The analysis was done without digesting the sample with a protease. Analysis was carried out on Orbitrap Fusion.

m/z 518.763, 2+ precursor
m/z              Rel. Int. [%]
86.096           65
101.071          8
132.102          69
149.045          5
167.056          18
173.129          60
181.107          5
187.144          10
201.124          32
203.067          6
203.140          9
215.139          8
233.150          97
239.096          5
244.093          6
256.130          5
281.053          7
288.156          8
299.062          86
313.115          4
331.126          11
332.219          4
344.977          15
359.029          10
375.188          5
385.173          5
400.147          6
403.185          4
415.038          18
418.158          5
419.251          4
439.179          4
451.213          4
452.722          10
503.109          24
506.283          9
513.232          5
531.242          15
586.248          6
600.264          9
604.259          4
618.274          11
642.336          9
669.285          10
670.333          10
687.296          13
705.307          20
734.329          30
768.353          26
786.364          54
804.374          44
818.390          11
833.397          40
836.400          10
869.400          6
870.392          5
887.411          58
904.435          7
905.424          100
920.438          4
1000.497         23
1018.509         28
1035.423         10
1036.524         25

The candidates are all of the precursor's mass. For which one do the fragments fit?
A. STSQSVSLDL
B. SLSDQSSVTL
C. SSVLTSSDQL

Candidate B. b and y ions matched to peaks: 2 for A, 14 for B and 3 for C.

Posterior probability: 99%
Explained peaks: 905.424 (b9) | 233.150 (y2) | 132.102 (y1) | 86.096 (imm(L/I)) | 173.129 (a2) | 887.411 (b9-H2O) | 786.364 (b8-H2O) | 804.374 (b8) | 201.124 (b2) | 1036.524 (p) | 705.307 (b7) | 531.242 (b5) | 687.296 (b7-H2O) | 331.126 (int. SDQ) | 818.390 (y8-H2O) | 618.274 (b6) | 836.400 (y8) | 506.283 (y5) | 600.264 (b6-H2O) | 288.156 (b3) | 101.071 (imm(Q)) | 215.139 (y2-H2O) | 203.067 (int. SD) | 244.093 (int. DQ) | 418.158 (int. SDQS) | 513.232 (b5-H2O) | 375.188 (a4) | 385.173 (b4-H2O) | 313.115 (int. SDQ-H2O) | 419.251 (y4) | 403.185 (b4) | 332.219 (y3)